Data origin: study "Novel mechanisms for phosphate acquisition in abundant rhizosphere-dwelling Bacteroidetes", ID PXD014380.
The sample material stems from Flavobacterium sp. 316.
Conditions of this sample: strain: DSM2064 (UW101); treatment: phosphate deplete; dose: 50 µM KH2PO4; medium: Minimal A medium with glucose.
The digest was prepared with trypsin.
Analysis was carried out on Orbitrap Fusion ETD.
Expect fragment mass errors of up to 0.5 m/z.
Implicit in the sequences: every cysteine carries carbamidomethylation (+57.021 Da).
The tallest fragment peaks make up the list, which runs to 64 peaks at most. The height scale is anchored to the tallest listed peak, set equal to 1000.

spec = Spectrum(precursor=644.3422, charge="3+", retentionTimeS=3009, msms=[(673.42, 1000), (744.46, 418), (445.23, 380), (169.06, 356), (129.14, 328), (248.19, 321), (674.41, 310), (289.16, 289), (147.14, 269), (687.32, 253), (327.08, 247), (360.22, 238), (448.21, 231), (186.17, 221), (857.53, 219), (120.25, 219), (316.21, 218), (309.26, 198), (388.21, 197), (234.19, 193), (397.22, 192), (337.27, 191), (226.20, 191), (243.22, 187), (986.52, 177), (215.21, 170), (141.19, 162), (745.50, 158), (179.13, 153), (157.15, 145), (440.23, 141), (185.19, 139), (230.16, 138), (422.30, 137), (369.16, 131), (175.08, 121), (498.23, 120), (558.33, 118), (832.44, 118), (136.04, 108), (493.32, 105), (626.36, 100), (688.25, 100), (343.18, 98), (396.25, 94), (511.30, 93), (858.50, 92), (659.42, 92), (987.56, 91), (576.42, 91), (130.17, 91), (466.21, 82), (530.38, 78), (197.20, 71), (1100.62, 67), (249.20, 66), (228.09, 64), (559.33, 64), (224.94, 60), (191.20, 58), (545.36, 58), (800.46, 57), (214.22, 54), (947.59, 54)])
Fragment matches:
| m/z | ion |
|---|---|
| 147.14 | y1 +K |
| 234.19 | y2 +S |
| 448.21 | y4 +TI |
| 224.94 | y4++ |
| 576.42 | y5 +Q |
| 673.42 | y6 +P |
| 337.27 | y6++ |
| 744.46 | y7 +A |
| 857.53 | y8 +I |
| 986.52 | y9 +E |
| 175.08 | b2 +SS |
| 289.16 | b3 +N |
| 388.21 | b4 +V |
| 832.44 | b8 |
| 129.14 | y1-H2O |
| 558.33 | y5-H2O |
| 157.15 | b2-H2O |
| 360.22 | a4 |
| 674.41 | y6 M+1 |
| 745.50 | y7 M+1 |
| 858.50 | y8 M+1 |
| 987.56 | y9 M+1 |
Putative IDs:
- SSNVPAFELEIAPQTISK (99%)
Modified residues: none; Calculated monoisotopic mass: 1930.0048 Da; Mass error: +0.0 ppm; Matched intensity: 46%; Cleavages seen: 12 of 17